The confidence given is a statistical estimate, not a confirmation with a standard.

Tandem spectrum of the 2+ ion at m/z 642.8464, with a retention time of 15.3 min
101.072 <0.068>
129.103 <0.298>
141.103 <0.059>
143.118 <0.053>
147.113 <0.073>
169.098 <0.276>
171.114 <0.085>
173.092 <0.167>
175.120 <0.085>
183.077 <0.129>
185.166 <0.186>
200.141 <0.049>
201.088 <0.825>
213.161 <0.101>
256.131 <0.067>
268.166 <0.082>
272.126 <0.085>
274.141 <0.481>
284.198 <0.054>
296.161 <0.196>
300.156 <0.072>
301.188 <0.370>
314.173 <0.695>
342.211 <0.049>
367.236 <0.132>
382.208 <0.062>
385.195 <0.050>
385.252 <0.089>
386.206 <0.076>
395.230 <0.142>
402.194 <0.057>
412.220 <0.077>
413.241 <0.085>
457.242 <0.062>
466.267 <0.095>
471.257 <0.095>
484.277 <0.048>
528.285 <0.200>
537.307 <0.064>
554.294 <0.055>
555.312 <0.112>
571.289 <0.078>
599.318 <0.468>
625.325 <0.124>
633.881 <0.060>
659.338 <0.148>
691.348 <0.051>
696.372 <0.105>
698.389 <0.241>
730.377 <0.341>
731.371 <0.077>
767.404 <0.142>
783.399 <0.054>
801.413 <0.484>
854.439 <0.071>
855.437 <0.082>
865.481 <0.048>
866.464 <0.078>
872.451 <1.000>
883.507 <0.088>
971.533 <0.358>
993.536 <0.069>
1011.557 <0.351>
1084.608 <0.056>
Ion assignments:
y3+ +PAS	274.141
y6+ +KEQ	659.338
y7+ +A	730.377
y8+ +A	801.413
y9+ +A	872.451
y10+ +V	971.533
y11+ +L	1084.608
b2+ +EA	201.088
b3+ +L	314.173
b4+ +V	413.241
b5+ +A	484.277
b6+ +A	555.312
b10+	1011.557
y3-H2O+	256.131
y8-H2O+	783.399
y9-H2O+	854.439
b2-H2O+	183.077
b3-H2O+	296.161
b4-H2O+	395.230
b5-H2O+	466.267
b6-H2O+	537.307
b9-H2O+	865.481
b9-NH3+	866.464
b10-H2O+	993.536
a2+	173.092
int(PA-CO)	141.103
int(VA-CO)	143.118
int(PA)	169.098
int(VA)	171.114
int(LV-CO)	185.166
int(AK)	200.141
int(LV)	213.161
int(ALV)	284.198
int(KEQ)	386.206
int(AKEQ)	457.242
immonium Q	101.072
Ranking:
* EALVAAAKEQPAS: 99%
PTMs: none | Elemental formula: C55H93N15O20 | Calculated monoisotopic mass: 1283.6721 Da | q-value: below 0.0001 | Source protein: Orotate phosphoribosyltransferase (pyrE, A0A4P6HPZ9) | Measured neutral mass: 1283.678 Da

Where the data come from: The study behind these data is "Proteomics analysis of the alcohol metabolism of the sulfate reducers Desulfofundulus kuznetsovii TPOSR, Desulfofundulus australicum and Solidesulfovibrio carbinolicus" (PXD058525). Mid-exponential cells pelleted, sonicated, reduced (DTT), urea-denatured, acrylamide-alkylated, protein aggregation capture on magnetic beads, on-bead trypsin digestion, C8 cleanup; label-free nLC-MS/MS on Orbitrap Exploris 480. Experimental condition: material: cells; genotype: wild type; treatment: electron donor: methanol; dose: 20 mM; medium: sulfate basal medium with cobalt and vitamin B12; time: mid-exponential phase. Protease for the digest: trypsin. Tandem mass spectra were obtained on Orbitrap Exploris 480 by means of HCD fragmentation.